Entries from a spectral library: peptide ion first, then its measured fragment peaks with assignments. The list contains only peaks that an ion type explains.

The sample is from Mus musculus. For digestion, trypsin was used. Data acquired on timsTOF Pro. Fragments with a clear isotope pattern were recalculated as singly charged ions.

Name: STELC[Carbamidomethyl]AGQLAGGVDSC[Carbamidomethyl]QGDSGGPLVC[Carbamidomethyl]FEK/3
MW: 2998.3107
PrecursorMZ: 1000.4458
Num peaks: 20
583.255 100 y4
591.248 11 b5
662.279 22 b6
682.323 18 y5
820.850 10 y15^2
830.328 16 b8-NH3
847.359 42 b8
892.460 18 y7
949.482 22 y8
960.442 56 b9
1006.503 33 y9
1031.483 38 b10
1093.530 22 y10
1244.590 18 b13
1265.583 23 y12
1968.845 84 y19
2039.877 57 y20
2107.873 10 b22
2152.967 41 y21
2338.061 19 y23
Match probability: 99%

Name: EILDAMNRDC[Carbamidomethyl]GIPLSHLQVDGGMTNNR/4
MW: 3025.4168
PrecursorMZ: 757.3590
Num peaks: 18
548.313 5 int. PLSHL
635.288 5 y5
692.308 8 y6
749.338 28 y7
785.372 6 y21^3
864.359 21 y8
963.432 19 y9
1091.489 26 y10
1204.564 14 y11
1257.532 7 b11-H2O
1620.787 10 y15-H2O
1638.801 58 y15
2485.186 6 y22
2539.148 8 y23-NH3
2556.169 24 y23
2671.214 71 y24
2767.259 9 y25-NH3
2784.285 100 y25
Match probability: 99%